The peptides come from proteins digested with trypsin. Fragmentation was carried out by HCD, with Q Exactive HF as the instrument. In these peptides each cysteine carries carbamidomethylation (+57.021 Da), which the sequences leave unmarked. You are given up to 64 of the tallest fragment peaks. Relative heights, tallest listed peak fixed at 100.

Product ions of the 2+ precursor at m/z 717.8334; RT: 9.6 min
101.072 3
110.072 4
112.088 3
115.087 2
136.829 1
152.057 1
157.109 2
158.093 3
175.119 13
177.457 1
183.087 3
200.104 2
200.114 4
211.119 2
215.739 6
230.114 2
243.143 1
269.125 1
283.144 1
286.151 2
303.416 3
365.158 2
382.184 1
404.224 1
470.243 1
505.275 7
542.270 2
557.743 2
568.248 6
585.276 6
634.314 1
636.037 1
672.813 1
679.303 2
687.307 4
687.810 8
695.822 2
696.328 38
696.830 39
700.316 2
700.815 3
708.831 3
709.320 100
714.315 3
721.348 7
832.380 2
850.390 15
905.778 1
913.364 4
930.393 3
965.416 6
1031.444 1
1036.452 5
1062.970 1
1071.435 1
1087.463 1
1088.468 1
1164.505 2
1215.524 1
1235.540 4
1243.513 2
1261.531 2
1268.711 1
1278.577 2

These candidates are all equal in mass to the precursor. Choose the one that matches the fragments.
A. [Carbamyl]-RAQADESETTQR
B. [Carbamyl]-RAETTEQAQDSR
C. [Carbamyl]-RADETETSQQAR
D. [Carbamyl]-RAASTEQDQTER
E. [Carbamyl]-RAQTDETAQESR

Answer: A
The b and y ion matches total 16 for A, 4 for B, 4 for C, 4 for D and 5 for E.

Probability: 0.85
Matched peaks: 101.072 [imm Q] | 112.088 [imm R-NH3] | 157.109 [y1-H2O] | 158.093 [y1-NH3] | 175.119 [y1] | 200.104 [int AQ] | 200.114 [b1] | 230.114 [int TQ] | 286.151 [y2-NH3] | 382.184 [b3-NH3] | 404.224 [y3] | 470.243 [b4] | 505.275 [y4] | 557.743 [b10-H2O++] | 568.248 [b5-NH3] | 585.276 [b5] | 634.314 [y5] | 708.831 [p-H2O++] | 709.320 [p-NH3++] | 714.315 [b6] | 721.348 [y6] | 832.380 [y7-H2O] | 850.390 [y7] | 913.364 [b8-NH3] | 930.393 [b8] | 965.416 [y8] | 1031.444 [b9] | 1036.452 [y9] | 1164.505 [y10] | 1235.540 [y11] | 1243.513 [b11-NH3]